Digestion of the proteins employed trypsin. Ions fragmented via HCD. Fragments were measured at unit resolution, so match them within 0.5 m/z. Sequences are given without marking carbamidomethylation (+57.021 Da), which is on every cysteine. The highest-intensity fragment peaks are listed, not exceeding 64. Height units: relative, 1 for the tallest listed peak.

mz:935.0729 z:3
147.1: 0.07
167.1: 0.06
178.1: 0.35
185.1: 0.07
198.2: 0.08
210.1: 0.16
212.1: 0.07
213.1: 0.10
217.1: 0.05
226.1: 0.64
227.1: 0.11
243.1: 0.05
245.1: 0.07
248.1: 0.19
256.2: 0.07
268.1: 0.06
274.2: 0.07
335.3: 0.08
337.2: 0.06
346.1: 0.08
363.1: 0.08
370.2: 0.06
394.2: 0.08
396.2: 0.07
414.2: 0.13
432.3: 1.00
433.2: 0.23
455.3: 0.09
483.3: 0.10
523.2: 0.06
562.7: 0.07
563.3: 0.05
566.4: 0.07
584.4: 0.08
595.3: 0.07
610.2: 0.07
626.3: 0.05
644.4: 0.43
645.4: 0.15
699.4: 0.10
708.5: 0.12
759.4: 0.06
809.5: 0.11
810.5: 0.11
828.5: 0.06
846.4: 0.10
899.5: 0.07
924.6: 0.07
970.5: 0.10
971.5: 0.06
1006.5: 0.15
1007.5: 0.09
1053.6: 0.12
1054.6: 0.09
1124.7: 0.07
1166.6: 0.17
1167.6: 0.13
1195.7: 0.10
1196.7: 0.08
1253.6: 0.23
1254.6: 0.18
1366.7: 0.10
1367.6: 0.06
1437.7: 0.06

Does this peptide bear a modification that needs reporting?
Yes, the peptide is modified: acetylation on the N-terminus.

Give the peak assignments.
{"y1": 147.1, "y2": 248.1, "y3": 335.3, "y4": 432.3, "y5++": 274.2, "y6": 644.4, "y7": 759.4, "y8": 846.4, "y9": 1006.5, "y11": 1253.6, "b2": 243.1, "b18++": 899.5, "y4-H2O": 414.2, "y6-H2O": 626.3, "y8-H2O": 828.5, "b19-H2O++": 970.5, "a9": 809.5, "b12 or y10": 1166.6, "b14 or y12": 1366.7, "y4 13C": 433.2, "y6 13C": 645.4, "y9 13C": 1007.5, "y11 13C": 1254.6}

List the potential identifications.
#1 (+42.01)-AEPQPASGGLTDEAALSCCSDPDPSTK [almost certain]

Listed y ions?
y1, y2, y3, y4, y5, y6, y7, y8, y9 and y11.

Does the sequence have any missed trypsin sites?
None were missed.

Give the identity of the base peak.
Identity of m/z 432.3: y4 - the last 4 residues (PSTK), charge 1+.

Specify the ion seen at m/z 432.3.
Ion y4 is the peak at m/z 432.3: the last 4 residues (PSTK), charge 1+.